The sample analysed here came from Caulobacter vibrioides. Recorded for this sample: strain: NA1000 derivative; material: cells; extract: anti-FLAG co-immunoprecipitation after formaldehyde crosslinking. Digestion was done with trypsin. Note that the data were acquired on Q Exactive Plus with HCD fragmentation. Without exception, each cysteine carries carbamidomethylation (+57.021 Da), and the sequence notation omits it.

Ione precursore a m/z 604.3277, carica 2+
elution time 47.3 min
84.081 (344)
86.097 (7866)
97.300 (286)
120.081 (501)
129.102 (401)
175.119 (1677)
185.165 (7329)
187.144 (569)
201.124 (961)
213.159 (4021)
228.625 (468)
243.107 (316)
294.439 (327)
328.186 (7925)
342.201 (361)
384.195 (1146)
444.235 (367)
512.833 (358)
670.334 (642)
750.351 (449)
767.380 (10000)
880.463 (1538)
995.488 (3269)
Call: LVDLPGYGFAR (99%)
PTMs: none; Formula: C57H86N14O15; Monoisotopic mass: 1206.6397 Da; Share of listed intensity explained: 91%; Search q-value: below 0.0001; Measured neutral mass: 1206.641 Da; Residues whose order the peaks leave open: L1-V2, G6-A10
Fragment ions:
86.10  Imm-L/I
120.08  Imm-F
175.12  y1
185.17  a2
213.16  b2
328.19  b3
384.20  y7++
670.33  y6
750.35  y7-NH3
767.38  y7
880.46  y8
995.49  y9